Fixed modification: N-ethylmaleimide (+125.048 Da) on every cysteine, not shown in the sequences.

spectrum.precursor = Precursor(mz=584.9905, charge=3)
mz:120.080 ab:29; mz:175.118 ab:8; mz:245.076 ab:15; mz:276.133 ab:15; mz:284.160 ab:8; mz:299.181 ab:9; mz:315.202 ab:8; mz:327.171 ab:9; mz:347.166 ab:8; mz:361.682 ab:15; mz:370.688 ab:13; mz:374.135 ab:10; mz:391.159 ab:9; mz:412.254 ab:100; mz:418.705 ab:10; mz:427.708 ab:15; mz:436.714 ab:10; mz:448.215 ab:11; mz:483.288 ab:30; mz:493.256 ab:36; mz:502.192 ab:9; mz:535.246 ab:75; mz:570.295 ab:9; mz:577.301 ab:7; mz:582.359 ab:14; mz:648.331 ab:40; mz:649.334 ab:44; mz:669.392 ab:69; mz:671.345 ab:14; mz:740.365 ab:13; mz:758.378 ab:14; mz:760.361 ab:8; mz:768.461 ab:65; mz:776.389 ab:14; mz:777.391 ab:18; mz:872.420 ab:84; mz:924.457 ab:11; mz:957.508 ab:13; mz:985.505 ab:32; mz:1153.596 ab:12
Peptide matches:
1) RAAPSSTSNIVSVAPPAK 0.99
Modified residues: none | Elemental formula: C75H129N23O25 | Theoretical neutral mass: 1751.9530 Da | Matched intensity: 62% | Bond coverage: 11 of 17 | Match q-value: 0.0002 | Source protein: BY PROTMAP: gi|472586035|gb|EMS23577.1| nuclear GTP-binding protein [Rhodosporidium toruloides NP11] gi|647395562|emb|CDR37075.1| RHTO0S02e10440g1_1 [Rhodosporidium toruloides] (FGENESH: predicted gene_1.121, A0A0K3C720) | Taxon: Rhodotorula toruloides | Order taken from the database: R1-A3, P4-S6, P16-K18
Peak labels: b3 299.181, y3 315.202, b7-H2O(2+) 327.171, b8-H2O(2+) 370.688, y4 412.254, b9-H2O(2+) 427.708, b9(2+) 436.714, y5 483.288, b10(2+) 493.256, b6 570.295, b12-H2O(2+) 577.301, y6 582.359, y7 669.392, b7 671.345, b8-H2O 740.365, b8 758.378, y8 768.461, b9 872.420, a10 957.508, b10 985.505, b12-H2O 1153.596
Looks chimeric with: EDFQISTGDR, 2+, precursor 584.27. Ions: y1 175.118, b2 245.076, y3 347.166, y4 448.215, y5 535.246, y6 648.331, y7 776.389

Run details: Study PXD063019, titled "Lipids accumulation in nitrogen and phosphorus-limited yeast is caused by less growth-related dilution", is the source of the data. The study covers Yarrowia lipolytica and Rhodotorula toruloides. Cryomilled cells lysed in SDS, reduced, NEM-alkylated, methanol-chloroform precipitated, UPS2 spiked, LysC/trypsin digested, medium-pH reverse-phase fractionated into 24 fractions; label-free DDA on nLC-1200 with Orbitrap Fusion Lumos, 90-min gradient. Conditions of this sample: strain: IFO0880; material: cells; method: label-free data-dependent acquisition, Orbitrap Fusion Lumos. Protease used: trypsin. Ions fragmented via HCD.